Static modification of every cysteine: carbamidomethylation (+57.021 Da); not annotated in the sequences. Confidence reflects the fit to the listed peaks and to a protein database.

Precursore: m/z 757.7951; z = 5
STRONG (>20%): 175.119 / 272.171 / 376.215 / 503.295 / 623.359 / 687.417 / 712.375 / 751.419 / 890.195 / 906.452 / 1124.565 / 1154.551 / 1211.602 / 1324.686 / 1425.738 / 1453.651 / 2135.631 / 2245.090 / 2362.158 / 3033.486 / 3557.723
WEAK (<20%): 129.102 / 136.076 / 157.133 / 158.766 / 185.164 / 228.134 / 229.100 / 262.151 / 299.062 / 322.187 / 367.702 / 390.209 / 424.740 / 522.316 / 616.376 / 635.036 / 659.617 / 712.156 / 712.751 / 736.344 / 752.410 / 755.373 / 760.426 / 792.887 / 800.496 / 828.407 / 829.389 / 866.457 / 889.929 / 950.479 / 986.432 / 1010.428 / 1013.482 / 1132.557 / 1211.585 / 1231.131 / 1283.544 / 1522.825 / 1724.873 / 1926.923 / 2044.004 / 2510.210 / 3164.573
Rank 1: AIRGPQQPIWKPFPNQDSDSVVLSGTDSELHIPR
Reliability: very likely, 90%
Chemical formula: C168H262N48O52
Theoretical neutral mass: 3783.9333 Da
Error: +1.5 ppm
Backbone bonds with an ion: 16 of 33
Organism: Homo sapiens
Observed mass: 3783.939 Da
Assignments: 157.133 = a2, 175.119 = y1, 272.171 = y2, 367.702 = b7-NH3++, 376.215 = b7++, 424.740 = b8++, 522.316 = y4, 623.359 = b6, 712.375 = y13++, 751.419 = b7, 760.426 = b13++, 906.452 = y17++, 1124.565 = y10, 1211.602 = y11, 1231.131 = b22++, 1324.686 = y12, 1522.825 = y14, 1724.873 = y16, 1926.923 = y18, 2044.004 = b18-NH3, 2245.090 = b20-H2O, 2362.158 = b21, 2510.210 = y23

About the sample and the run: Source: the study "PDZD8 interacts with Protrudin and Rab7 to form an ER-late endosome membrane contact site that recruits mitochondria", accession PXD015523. Biological source: Homo sapiens. The study identifies interaction partners of the ER protein PDZD8 and of Protrudin (ZFYVE27) to characterise an ER–late endosome membrane contact site. Endogenous proteins were immunoprecipitated from crosslinked HCT116 cells with anti-PDZD8 or anti-Protrudin antibodies, or without antibody as control, in three biological replicates each, and analysed by label-free mass spectrometry. Conditions of this sample: strain: HCT116; material: cells; treatment: DSP crosslinking; extract: immunoprecipitation, on-bead tryptic digest. Digestion: trypsin. Acquisition was done on Q Exactive Plus. The peak lists were processed by MaxQuant, which moves fragments of known charge to their 1+ m/z.